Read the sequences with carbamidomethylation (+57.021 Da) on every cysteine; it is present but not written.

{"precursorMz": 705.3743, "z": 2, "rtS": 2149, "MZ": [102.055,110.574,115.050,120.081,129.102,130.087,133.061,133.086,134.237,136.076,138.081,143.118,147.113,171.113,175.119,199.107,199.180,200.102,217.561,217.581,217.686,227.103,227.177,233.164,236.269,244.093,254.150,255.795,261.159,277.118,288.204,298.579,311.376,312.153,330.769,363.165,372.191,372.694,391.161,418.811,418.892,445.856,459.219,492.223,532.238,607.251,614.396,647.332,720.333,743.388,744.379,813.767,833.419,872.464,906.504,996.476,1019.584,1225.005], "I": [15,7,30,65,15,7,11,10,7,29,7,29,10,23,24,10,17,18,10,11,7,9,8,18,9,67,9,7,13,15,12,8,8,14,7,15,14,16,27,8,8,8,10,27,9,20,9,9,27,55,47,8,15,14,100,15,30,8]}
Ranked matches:
1. GGEFIYENVLLR	99%
PTMs: none; Elemental formula: C65H100N16O19; Calculated mass: 1408.7351 Da; Explained intensity: 40%; Bond coverage: 7 of 11; Organism: Anncaliia algerae; Precursor neutral mass: 1408.734 Da; Residues the ladder does not order: Y6-E7, N8-L10
Peaks accounted for:
imm E 102.055
b2 115.050
imm F 120.081
imm Y 136.076
y1 175.119
b3 244.093
y2 288.204
a4 363.165
b4 391.161
y5 614.396
y7 906.504
y8 1019.584

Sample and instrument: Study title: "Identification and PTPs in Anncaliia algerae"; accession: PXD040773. Origin (species): Anncaliia algerae. The study sought new polar tube proteins of the microsporidian Anncaliia algerae. Polar tubes were purified from germinated spores, and their proteins were extracted in three ways (total extract, SDS extract, and sequential SDS then DTT extract) and identified by LC-MS/MS. Recorded for this sample: material: purified polar tubes from germinated spores; extract: total extract: 2.5% SDS with 100 mM DTT. Peptides were produced with trypsin as the protease. Instrument used: Q Exactive HF. Fragmentation used: HCD.